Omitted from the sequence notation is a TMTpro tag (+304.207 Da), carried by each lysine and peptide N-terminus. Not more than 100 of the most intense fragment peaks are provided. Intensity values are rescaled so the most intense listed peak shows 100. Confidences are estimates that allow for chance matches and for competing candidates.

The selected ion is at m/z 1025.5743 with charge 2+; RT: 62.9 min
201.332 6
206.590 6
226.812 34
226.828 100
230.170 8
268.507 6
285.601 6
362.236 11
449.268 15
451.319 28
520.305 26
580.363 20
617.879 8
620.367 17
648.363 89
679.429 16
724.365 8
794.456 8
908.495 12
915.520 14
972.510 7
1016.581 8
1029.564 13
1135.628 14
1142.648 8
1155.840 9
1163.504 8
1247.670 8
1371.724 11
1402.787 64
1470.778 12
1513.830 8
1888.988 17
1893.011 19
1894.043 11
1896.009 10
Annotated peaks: b1 362.236, b2 449.268, y1 451.319, b3 520.305, y2 580.363, a4 620.367, b4 648.363, y3 679.429, y4 794.456, y5 908.495, b7 915.520, b8 1029.564, y7 1135.628, b9 1142.648, b11 1371.724, y10 1402.787, b12 1470.778, y11-NH3 1513.830
Leading candidate: GSAQPGLNLNDVEK
Assignment confidence: 99%
Elemental formula: C76[13C]14H150N20[15N]4O29; Precursor error: -0.5 ppm; Bond coverage: 11 of 13; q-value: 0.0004; Observed mass: 2049.134 Da; Stretches of unproven order: P5-L7

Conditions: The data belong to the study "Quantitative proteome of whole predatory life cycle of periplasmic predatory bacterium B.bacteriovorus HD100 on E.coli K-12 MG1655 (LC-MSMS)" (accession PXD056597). The sample is from Bdellovibrio bacteriovorus HD100. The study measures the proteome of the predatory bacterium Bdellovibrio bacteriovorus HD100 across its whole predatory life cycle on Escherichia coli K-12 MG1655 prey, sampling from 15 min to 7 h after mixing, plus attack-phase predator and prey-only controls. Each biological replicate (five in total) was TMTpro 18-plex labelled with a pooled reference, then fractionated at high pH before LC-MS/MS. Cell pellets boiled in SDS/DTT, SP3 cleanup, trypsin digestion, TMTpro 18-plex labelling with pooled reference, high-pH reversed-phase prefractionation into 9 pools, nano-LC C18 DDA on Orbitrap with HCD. Recorded for this sample: strain: HD100 and K-12 MG1655; material: cell pellet; genotype: wild type; medium: Ca/HEPES buffer. The peptides come from proteins digested with trypsin. Note that the instrument was Orbitrap Fusion Lumos.